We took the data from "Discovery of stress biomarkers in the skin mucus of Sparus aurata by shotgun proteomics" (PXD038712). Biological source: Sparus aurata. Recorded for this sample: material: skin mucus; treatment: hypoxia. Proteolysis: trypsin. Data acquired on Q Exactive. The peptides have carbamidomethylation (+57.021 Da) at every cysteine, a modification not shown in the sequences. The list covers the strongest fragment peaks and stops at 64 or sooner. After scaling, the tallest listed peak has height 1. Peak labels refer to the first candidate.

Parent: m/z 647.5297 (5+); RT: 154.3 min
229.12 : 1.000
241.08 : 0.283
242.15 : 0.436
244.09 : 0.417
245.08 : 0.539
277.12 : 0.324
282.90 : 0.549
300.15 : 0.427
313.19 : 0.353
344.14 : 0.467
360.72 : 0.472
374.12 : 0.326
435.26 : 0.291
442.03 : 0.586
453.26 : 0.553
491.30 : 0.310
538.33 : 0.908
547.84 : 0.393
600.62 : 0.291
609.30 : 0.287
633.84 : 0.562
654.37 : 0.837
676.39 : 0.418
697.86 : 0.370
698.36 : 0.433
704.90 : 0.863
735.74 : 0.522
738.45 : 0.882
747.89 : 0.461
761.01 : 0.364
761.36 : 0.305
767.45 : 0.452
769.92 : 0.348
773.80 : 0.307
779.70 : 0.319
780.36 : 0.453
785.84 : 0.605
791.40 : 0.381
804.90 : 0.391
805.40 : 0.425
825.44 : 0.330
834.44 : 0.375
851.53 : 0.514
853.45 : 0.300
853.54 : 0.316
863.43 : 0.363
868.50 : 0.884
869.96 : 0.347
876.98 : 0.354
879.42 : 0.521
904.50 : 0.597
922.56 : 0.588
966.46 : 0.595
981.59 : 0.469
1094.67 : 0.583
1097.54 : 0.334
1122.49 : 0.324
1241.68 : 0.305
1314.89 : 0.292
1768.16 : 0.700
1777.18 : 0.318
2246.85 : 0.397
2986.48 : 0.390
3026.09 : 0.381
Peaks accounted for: 654.37 = y6 | 767.45 = y7 | 904.50 = y8 | 697.86 = y12^2 | 804.90 = y14^2 | 300.15 = b3 | 698.36 = y12^2 13C | 805.40 = y14^2 13C
Best candidate: ALDEEINKQQDLDLDVEFDVHLGIAHTR, 0.60
Measured neutral mass: 3232.612 Da